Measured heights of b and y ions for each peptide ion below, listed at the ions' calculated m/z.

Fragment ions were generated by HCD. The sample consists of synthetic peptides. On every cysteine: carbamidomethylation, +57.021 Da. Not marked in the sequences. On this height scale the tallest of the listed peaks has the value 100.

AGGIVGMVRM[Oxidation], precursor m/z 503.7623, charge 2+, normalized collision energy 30
(129.07 : 4) b2 / (166.05 : 2) y1 / (186.09 : 17) b3 / (299.17 : 38) b4 / (322.15 : 5) y2
(354.68 : 5) y6(2+) / (398.24 : 7) b5 / (421.22 : 8) y3 / (552.26 : 10) y4 / (586.30 : 1) b7
(609.28 : 100) y5 / (708.35 : 98) y6 / (841.47 : 2) b9 / (878.46 : 3) y8 / (935.48 : 2) y9

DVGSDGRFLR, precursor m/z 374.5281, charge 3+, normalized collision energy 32
(175.12 : 38) y1 / (215.10 : 5) b2 / (288.20 : 6) y2 / (324.70 : 61) y5(2+) / (382.21 : 7) y6(2+)
(425.73 : 4) y7(2+) / (435.27 : 12) y3 / (454.24 : 100) y8(2+) / (503.78 : 2) y9(2+)

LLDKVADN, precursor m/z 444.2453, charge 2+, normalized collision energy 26
(133.06 : 13) y1 / (227.18 : 21) b2 / (248.09 : 6) y2 / (342.20 : 2) b3 / (378.22 : 2) b7(2+)
(387.70 : 2) y7(2+) / (418.19 : 3) y4 / (470.30 : 2) b4 / (546.29 : 7) y5 / (569.37 : 3) b5
(640.40 : 4) b6 / (661.32 : 100) y6 / (755.43 : 7) b7 / (774.40 : 37) y7